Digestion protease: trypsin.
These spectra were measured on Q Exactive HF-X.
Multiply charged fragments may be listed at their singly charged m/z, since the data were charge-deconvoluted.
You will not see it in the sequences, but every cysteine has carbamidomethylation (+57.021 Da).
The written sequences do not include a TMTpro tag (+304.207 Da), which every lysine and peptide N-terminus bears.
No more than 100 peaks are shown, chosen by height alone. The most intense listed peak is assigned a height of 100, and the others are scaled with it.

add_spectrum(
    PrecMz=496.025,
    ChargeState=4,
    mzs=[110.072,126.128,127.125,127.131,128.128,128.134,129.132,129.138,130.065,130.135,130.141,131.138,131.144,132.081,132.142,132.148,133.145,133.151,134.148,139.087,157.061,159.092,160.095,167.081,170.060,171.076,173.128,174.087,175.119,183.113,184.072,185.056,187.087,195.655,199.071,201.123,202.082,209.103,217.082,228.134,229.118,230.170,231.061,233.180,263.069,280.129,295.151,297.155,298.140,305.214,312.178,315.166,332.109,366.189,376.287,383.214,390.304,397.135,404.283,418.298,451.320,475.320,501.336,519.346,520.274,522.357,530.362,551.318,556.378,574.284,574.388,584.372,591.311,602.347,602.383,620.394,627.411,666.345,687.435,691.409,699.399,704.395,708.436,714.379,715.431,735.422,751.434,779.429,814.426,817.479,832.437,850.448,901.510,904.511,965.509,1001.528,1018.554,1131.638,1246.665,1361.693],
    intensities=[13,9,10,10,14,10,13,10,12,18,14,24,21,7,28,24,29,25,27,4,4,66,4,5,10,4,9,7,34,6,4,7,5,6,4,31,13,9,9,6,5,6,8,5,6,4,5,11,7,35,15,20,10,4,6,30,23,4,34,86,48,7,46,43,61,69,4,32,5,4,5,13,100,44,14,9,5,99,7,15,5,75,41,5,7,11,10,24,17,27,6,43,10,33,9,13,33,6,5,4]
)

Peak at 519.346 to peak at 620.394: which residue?
Gap 101.048: threonine (T), residue mass 101.048.

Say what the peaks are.
y_1 at 175.119 | y_2 at 312.178 | y_3 at 383.214 | y_4 at 520.274 | y_5 at 591.311 | y_6 at 704.395 | y_7 at 817.479 | y_8 at 904.511 | y_9 at 1018.554 | y_10 at 1131.638 | y_11 at 1246.665 | y_12 at 1361.693 | b_1 at 418.298 | b_2 at 519.346 | b_3 at 620.394 | b_4 at 735.422 | b_5 at 850.448 | y_2-NH3 at 295.151 | y_3-NH3 at 366.189 | y_5-NH3 at 574.284 | y_9-NH3 at 1001.528 | b_2-H2O at 501.336 | b_3-H2O at 602.383 | b_5-H2O at 832.437 | a_1 at 390.304 | int SL-CO at 173.128 | int NS-CO at 174.087 | int SL-H2O at 183.113 | int NS-H2O at 184.072 | int TD-H2O at 199.071 | int SL at 201.123 | int NS at 202.082 | int AH at 209.103 | int TD at 217.082 | int LN at 228.134 | int DL at 229.118 | int DD at 231.061 | int LNS-H2O at 297.155 | int LNS at 315.166 | int TDD at 332.109 | imm H at 110.072 | cleaved tag at 305.214 | reporter at 126.128 | reporter at 127.125 | reporter at 127.131 | reporter at 128.128 | reporter at 128.134 | reporter at 129.132 | reporter at 129.138 | reporter at 130.135 | reporter at 130.141 | reporter at 131.138 | reporter at 131.144 | reporter at 132.142 | reporter at 132.148 | reporter at 133.145 | reporter at 133.151 | reporter at 134.148

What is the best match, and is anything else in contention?
LTTDDLNSLIAHAHR
P(correct): 0.99